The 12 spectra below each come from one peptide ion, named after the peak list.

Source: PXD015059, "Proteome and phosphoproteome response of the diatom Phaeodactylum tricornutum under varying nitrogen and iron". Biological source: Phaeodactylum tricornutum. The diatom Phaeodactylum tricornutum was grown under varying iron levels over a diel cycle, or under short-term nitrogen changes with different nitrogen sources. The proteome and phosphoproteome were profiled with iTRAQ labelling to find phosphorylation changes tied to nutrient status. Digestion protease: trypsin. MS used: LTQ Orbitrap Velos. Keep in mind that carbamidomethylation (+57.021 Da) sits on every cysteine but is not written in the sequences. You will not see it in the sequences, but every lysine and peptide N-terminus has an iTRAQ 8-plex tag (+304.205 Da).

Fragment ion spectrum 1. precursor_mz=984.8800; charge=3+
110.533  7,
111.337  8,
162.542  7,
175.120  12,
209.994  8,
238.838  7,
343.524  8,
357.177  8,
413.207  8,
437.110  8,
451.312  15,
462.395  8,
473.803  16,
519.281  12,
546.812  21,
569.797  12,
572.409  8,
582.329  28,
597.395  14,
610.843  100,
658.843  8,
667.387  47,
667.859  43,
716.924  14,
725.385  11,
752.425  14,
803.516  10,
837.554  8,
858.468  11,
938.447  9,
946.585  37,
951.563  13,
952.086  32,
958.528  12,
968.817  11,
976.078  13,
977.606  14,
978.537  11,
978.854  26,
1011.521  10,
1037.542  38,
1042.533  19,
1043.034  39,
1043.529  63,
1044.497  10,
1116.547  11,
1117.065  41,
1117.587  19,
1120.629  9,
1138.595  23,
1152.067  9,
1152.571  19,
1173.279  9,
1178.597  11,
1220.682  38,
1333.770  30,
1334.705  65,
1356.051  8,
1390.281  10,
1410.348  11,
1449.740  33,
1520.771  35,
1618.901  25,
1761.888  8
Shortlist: {"GIEFLLDAGLVADPVTPM(ox)SVATFLR": "fairly confident"}
Molecular formula: C128[13C]7H218N31[15N]O39S
Neutral mass: 2951.618 Da
Fragment ions:
- 175.120: y(1)
- 357.177: int. LDAG
- 519.281: y(9)++
- 569.797: y(10)++
- 658.843: y(12)-H2O++
- 667.859: y(12)++
- 725.385: y(13)++
- 858.468: y(16)-NH3++
- 977.606: b(6)
- 978.854: p-H2O+++
- 1037.542: y(9)
- 1138.595: y(10)
- 1220.682: b(9)
- 1333.770: b(10)
- 1334.705: y(12)
- 1449.740: y(13)
- 1520.771: y(14)
- 1618.901: b(13)

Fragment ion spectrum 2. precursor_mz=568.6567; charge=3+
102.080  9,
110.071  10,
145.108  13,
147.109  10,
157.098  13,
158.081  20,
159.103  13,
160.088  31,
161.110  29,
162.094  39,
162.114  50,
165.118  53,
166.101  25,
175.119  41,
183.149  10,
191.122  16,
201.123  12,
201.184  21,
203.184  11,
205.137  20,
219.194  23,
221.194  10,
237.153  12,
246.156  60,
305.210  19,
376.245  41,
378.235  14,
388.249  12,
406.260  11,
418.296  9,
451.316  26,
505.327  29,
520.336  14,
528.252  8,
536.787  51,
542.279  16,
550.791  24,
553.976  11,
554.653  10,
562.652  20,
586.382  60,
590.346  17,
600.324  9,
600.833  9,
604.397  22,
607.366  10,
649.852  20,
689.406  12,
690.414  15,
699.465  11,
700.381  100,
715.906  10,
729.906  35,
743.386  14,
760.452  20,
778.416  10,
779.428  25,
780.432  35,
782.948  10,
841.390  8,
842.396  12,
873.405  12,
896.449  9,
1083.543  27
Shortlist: {"TVVPITREEEAR": "fairly confident"}
Molecular formula: C66[13C]7H126N21[15N]O24
Neutral mass: 1702.948 Da
Fragment ions:
- 175.119: y(1)
- 246.156: y(2)
- 305.210: tag ion
- 406.260: b(1)
- 505.327: b(2)
- 542.279: y(9)-NH3++
- 550.791: y(9)++
- 562.652: p-H2O+++
- 586.382: b(3)-H2O
- 600.324: y(10)++
- 604.397: b(3)
- 649.852: y(11)++
- 729.906: b(10)++
- 873.405: y(7)-NH3
- 1083.543: y(9)-NH3

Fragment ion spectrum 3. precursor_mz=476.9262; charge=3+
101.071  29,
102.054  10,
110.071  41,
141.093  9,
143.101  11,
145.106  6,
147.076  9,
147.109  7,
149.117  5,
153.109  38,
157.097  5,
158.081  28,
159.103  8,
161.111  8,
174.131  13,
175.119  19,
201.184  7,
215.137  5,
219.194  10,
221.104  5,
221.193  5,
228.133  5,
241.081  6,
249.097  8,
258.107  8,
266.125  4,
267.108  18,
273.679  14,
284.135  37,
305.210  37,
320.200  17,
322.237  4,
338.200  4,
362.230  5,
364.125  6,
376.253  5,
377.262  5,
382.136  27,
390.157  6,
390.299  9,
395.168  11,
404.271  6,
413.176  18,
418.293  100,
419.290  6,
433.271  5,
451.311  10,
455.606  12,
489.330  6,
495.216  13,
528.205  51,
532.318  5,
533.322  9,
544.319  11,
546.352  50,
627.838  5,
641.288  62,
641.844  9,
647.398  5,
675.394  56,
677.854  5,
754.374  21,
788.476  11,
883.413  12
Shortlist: {"LQELIDEHQ": "confident"}
Molecular formula: C55[13C]7H101N16[15N]O21
Neutral mass: 1427.757 Da
Fragment ions:
- 101.071: imm. Q
- 102.054: imm. E
- 110.071: imm. H
- 147.076: y(1)
- 258.107: int. QE
- 266.125: y(2)-H2O
- 267.108: y(2)-NH3
- 284.135: y(2)
- 305.210: tag ion
- 364.125: int. DEH-H2O
- 382.136: int. DEH
- 390.299: a(1)
- 395.168: y(3)-H2O
- 413.176: y(3)
- 418.293: b(1)
- 495.216: int. IDEH
- 528.205: y(4)
- 546.352: b(2)
- 641.288: y(5)
- 641.844: b(8)++
- 647.398: a(3)
- 675.394: b(3)
- 754.374: y(6)
- 788.476: b(4)
- 883.413: y(7)

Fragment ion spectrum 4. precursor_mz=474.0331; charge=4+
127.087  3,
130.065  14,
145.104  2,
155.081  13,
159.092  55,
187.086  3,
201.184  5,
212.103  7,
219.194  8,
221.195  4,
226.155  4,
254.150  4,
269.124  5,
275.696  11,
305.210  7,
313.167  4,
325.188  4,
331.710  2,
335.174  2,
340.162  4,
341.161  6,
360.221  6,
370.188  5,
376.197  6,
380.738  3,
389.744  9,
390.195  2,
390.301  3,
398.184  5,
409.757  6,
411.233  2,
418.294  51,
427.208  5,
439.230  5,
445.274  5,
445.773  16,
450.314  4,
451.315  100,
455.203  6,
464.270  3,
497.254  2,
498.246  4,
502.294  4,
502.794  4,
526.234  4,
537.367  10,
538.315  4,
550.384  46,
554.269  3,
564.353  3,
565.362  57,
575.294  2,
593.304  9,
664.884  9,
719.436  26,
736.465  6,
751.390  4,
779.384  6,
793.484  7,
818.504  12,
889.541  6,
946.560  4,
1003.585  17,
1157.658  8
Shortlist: {"LFPGVAGGPGWVK": "confident"}
Molecular formula: C77[13C]14H141N21[15N]2O20
Neutral mass: 1892.103 Da
Fragment ions:
- 127.087: int. PG-CO
- 155.081: int. PG
- 159.092: imm. W
- 212.103: int. GGP
- 254.150: int. PGV
- 269.124: int. GGPG
- 275.696: y(2)++
- 305.210: tag ion
- 325.188: int. PGVA
- 341.161: int. PGW
- 360.221: y(3)-NH3++
- 390.301: a(1)
- 398.184: int. GPGW
- 418.294: b(1)
- 439.230: int. PGVAGG
- 445.773: y(5)++
- 451.315: y(1)
- 502.794: y(7)++
- 537.367: a(2)
- 538.315: y(8)++
- 550.384: y(2)
- 565.362: b(2)
- 664.884: y(11)++
- 719.436: b(4)
- 736.465: y(3)
- 793.484: y(4)
- 818.504: b(5)
- 889.541: b(6)
- 946.560: b(7)
- 1003.585: b(8)
- 1157.658: b(10)

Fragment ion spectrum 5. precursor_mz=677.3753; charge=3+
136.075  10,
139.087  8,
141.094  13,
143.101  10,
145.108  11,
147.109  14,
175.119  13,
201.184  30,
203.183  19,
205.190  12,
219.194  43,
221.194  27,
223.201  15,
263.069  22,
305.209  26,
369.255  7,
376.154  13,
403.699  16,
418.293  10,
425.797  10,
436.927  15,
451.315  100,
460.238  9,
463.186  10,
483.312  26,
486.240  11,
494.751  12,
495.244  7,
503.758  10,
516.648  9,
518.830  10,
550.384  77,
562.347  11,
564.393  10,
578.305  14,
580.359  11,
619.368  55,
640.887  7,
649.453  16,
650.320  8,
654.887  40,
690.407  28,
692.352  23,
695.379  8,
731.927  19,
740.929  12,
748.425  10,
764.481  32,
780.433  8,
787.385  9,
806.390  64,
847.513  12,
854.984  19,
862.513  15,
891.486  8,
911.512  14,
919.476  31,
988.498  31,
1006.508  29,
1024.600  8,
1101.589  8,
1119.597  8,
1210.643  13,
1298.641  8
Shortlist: {"SADNNLSLM(ox)DVVK": "confident"}
Molecular formula: C72[13C]14H148N22[15N]2O29S
Neutral mass: 2029.104 Da
Fragment ions:
- 305.209: tag ion
- 376.154: int. LM(ox)D
- 451.315: y(1)
- 463.186: int. SLM(ox)D
- 550.384: y(2)
- 578.305: b(3)
- 649.453: y(3)
- 692.352: b(4)
- 764.481: y(4)
- 806.390: b(5)
- 847.513: y(5)-CH4SO
- 891.486: a(6)
- 911.512: y(5)
- 919.476: b(6)
- 988.498: b(7)-H2O
- 1006.508: b(7)
- 1024.600: y(6)
- 1101.589: b(8)-H2O
- 1119.597: b(8)

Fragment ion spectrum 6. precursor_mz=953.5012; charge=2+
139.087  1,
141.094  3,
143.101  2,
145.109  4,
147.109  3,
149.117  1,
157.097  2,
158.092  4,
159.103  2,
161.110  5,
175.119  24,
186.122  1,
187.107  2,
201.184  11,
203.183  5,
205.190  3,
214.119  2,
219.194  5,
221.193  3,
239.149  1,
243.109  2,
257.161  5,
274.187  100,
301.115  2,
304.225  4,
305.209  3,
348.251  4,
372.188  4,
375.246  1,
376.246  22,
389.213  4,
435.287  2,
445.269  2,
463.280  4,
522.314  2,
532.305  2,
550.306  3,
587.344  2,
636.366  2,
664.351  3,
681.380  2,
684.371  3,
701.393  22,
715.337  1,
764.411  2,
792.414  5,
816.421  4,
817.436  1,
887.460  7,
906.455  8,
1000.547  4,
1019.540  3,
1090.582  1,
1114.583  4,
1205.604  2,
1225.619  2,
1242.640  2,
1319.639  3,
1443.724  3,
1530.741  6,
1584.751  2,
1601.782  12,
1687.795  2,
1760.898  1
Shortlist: {"ASSNQNLADNVVDVR": "confident"}
Molecular formula: C71[13C]7H132N25[15N]O29
Neutral mass: 1904.988 Da
Fragment ions:
- 158.092: y(1)-NH3
- 175.119: y(1)
- 186.122: int. NV-CO
- 214.119: int. NV
- 243.109: int. NQ
- 257.161: y(2)-NH3
- 274.187: y(2)
- 301.115: int. ADN
- 348.251: a(1)
- 372.188: y(3)-NH3
- 376.246: b(1)
- 389.213: y(3)
- 435.287: a(2)
- 445.269: b(2)-H2O
- 463.280: b(2)
- 522.314: a(3)
- 532.305: b(3)-H2O
- 550.306: b(3)
- 587.344: y(5)
- 664.351: b(4)
- 684.371: y(6)-NH3
- 701.393: y(6)
- 792.414: b(5)
- 816.421: y(7)
- 887.460: y(8)
- 906.455: b(6)
- 1000.547: y(9)
- 1019.540: b(7)
- 1090.582: b(8)
- 1114.583: y(10)
- 1205.604: b(9)
- 1225.619: y(11)-NH3
- 1242.640: y(11)
- 1319.639: b(10)
- 1443.724: y(13)
- 1530.741: y(14)

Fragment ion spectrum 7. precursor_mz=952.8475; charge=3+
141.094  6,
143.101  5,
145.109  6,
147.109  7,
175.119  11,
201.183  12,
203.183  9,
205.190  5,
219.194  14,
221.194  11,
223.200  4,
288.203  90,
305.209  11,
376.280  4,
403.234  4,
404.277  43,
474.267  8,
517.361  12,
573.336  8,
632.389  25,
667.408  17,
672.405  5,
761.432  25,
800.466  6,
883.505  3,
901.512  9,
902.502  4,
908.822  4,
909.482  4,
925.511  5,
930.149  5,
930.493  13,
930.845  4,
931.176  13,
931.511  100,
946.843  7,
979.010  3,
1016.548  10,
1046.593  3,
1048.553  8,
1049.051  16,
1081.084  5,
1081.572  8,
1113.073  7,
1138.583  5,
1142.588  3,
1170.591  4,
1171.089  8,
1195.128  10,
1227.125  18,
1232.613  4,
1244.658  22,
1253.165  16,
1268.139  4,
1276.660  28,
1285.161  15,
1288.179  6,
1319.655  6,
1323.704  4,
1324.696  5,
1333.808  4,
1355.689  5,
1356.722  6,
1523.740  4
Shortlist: {"VLDEPSM(ox)QSTDKTQVVADLR": "confident"}
Molecular formula: C107[13C]14H206N32[15N]2O42S
Neutral mass: 2855.521 Da
Fragment ions:
- 175.119: y(1)
- 288.203: y(2)
- 376.280: a(1)
- 403.234: y(3)
- 404.277: b(1)
- 474.267: y(4)
- 517.361: b(2)
- 573.336: y(5)
- 632.389: b(3)
- 667.408: y(9)++
- 672.405: y(6)
- 761.432: b(4)
- 800.466: y(7)
- 883.505: y(8)-H2O
- 901.512: y(8)
- 931.511: p-CH4SO+++
- 946.843: p-H2O+++
- 1016.548: y(16)-CH4SO++
- 1048.553: y(16)++
- 1049.051: y(16)++ iso1
- 1113.073: y(17)++
- 1138.583: y(18)-CH4SO++
- 1142.588: b(15)++
- 1170.591: y(18)++
- 1171.089: y(18)++ iso1
- 1195.128: y(19)-CH4SO++
- 1227.125: y(19)++
- 1276.660: b(18)-NH3++
- 1285.161: b(18)++
- 1333.808: y(9)
- 1523.740: b(11)

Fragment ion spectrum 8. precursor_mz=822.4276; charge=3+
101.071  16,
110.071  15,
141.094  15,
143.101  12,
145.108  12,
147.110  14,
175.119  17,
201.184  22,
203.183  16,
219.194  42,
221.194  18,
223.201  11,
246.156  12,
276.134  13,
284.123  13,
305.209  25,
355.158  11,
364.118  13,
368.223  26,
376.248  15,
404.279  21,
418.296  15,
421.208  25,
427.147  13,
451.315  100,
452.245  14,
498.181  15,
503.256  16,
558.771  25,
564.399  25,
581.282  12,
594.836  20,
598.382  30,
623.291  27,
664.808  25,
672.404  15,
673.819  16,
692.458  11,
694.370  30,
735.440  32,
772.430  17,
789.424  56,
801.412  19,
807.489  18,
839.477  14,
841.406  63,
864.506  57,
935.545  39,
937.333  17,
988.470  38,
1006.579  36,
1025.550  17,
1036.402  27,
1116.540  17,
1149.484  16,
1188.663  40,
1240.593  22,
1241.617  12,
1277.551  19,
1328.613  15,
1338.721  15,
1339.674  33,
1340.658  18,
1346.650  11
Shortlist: {"M(ox)ELM(ox)FQETLAAGDQIK": "confident"}
Molecular formula: C93[13C]14H177N25[15N]2O34S2
Neutral mass: 2464.261 Da
Fragment ions:
- 101.071: imm. Q
- 305.209: tag ion
- 451.315: y(1)
- 452.245: b(1)
- 564.399: y(2)
- 581.282: b(2)
- 692.458: y(3)
- 694.370: b(3)
- 807.489: y(4)
- 841.406: b(4)
- 864.506: y(5)
- 935.545: y(6)
- 988.470: b(5)
- 1006.579: y(7)
- 1116.540: b(6)
- 1328.613: b(8)-H2O

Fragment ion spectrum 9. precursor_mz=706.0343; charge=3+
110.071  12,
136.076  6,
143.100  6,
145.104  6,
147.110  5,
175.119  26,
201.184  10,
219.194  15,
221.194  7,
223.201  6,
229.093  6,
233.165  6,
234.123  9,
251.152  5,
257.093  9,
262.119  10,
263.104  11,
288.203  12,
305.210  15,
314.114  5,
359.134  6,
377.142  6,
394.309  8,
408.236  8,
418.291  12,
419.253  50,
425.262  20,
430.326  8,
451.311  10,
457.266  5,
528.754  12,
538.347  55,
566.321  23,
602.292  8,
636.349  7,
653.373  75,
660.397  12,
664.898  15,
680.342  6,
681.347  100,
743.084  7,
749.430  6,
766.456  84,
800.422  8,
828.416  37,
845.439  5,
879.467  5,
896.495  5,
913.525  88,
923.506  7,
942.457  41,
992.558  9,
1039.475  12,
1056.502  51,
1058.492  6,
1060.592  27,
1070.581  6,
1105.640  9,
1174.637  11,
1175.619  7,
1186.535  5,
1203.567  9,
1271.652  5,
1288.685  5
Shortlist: {"NFDFNNFFIDLHLR": "confident"}
Molecular formula: C93[13C]7H142N25[15N]O25
Neutral mass: 2115.081 Da
Fragment ions:
- 110.071: imm. H
- 175.119: y(1)
- 229.093: int. NN
- 234.123: int. FN-CO
- 251.152: int. LH
- 262.119: int. FN
- 263.104: int. FD
- 288.203: y(2)
- 305.210: tag ion
- 377.142: int. DFN
- 408.236: y(3)-NH3
- 419.253: b(1)
- 425.262: y(3)
- 457.266: y(7)++
- 538.347: y(4)
- 566.321: b(2)
- 636.349: y(5)-NH3
- 653.373: y(5)
- 681.347: b(3)
- 749.430: y(6)-NH3
- 766.456: y(6)
- 800.422: a(4)
- 828.416: b(4)
- 896.495: y(7)-NH3
- 913.525: y(7)
- 942.457: b(5)
- 1039.475: b(6)-NH3
- 1056.502: b(6)
- 1060.592: y(8)
- 1174.637: y(9)
- 1186.535: b(7)-NH3
- 1203.567: b(7)
- 1271.652: y(10)-NH3
- 1288.685: y(10)

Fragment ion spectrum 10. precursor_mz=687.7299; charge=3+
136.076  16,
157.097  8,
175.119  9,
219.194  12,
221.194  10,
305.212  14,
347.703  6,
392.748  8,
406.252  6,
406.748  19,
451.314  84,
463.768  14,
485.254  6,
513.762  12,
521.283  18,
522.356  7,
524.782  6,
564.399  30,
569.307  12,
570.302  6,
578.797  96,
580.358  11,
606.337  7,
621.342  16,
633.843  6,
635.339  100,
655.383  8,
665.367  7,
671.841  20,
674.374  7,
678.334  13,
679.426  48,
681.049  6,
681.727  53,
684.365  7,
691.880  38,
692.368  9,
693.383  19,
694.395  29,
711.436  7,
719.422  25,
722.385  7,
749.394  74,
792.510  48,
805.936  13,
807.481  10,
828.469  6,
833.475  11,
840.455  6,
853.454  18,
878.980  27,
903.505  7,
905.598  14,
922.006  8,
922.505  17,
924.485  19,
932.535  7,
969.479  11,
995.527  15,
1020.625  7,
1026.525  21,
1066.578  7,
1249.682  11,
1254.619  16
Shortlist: {"TIVGHNDDILDLK": "confident"}
Molecular formula: C77[13C]14H153N23[15N]2O28
Neutral mass: 2060.168 Da
Fragment ions:
- 157.097: int. VG
- 305.212: tag ion
- 406.748: b(5)++
- 451.314: y(1)
- 463.768: b(6)++
- 521.283: b(7)++
- 564.399: y(2)
- 578.797: b(8)++
- 635.339: b(9)++
- 679.426: y(3)
- 681.727: p-H2O+++
- 691.880: b(10)++
- 722.385: y(10)++
- 749.394: b(11)++
- 792.510: y(4)
- 805.936: b(12)++
- 828.469: y(12)++
- 905.598: y(5)
- 1020.625: y(6)
- 1249.682: y(8)

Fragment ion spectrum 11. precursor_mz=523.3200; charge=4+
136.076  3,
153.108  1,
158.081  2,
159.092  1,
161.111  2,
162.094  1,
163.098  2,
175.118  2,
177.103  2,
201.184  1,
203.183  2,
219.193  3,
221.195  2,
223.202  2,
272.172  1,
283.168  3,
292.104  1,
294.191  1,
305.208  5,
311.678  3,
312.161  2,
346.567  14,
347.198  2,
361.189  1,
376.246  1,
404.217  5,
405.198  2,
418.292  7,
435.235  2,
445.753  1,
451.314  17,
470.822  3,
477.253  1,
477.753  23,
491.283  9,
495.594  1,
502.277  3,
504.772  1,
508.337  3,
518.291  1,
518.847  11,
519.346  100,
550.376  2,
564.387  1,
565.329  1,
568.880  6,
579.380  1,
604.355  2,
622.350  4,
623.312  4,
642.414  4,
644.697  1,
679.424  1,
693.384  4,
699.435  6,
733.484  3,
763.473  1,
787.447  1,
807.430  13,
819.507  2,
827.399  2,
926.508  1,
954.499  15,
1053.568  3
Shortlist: {"IM(ox)GANFVPGKK": "confident"}
Molecular formula: C74[13C]21H160N23[15N]3O23S
Neutral mass: 2089.251 Da
Fragment ions:
- 305.208: tag ion
- 346.567: y(4)+++
- 418.292: b(1)
- 451.314: y(1)
- 470.822: y(3)++
- 519.346: y(4)++
- 565.329: b(2)
- 568.880: y(5)++
- 622.350: b(3)
- 642.414: y(6)++
- 693.384: b(4)
- 699.435: y(7)++
- 763.473: y(9)++
- 807.430: b(5)
- 926.508: a(6)
- 954.499: b(6)
- 1053.568: b(7)

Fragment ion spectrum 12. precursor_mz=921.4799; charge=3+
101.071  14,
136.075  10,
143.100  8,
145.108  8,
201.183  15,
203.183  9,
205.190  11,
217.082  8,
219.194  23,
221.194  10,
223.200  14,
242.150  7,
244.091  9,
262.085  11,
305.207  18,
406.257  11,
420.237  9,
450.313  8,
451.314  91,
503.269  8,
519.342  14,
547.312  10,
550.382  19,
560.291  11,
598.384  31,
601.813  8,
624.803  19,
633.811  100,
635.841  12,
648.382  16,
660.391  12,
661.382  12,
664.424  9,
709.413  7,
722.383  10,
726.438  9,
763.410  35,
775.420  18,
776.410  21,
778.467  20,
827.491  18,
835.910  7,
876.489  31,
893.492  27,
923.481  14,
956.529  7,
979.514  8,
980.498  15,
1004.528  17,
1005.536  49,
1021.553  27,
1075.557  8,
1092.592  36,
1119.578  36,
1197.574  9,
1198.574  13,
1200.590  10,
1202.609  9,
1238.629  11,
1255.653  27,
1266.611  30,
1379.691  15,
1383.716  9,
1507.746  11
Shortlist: {"TIEDLENM(ox)LQYAQDNNVK": "confident"}
Molecular formula: C104[13C]14H192N30[15N]2O41S
Neutral mass: 2761.418 Da
Fragment ions:
- 101.071: imm. Q
- 136.075: imm. Y
- 242.150: int. LQ
- 244.091: int. EN
- 262.085: int. NM(ox)
- 406.257: b(1)
- 451.314: y(1)
- 519.342: b(2)
- 550.382: y(2)
- 648.382: b(3)
- 664.424: y(3)
- 763.410: b(4)
- 778.467: y(4)
- 876.489: b(5)
- 893.492: y(5)
- 1004.528: y(6)-NH3
- 1005.536: b(6)
- 1021.553: y(6)
- 1075.557: y(7)-NH3
- 1092.592: y(7)
- 1119.578: b(7)
- 1202.609: b(8)-CH4SO
- 1238.629: y(8)-NH3
- 1255.653: y(8)
- 1266.611: b(8)
- 1379.691: b(9)
- 1383.716: y(9)
- 1507.746: b(10)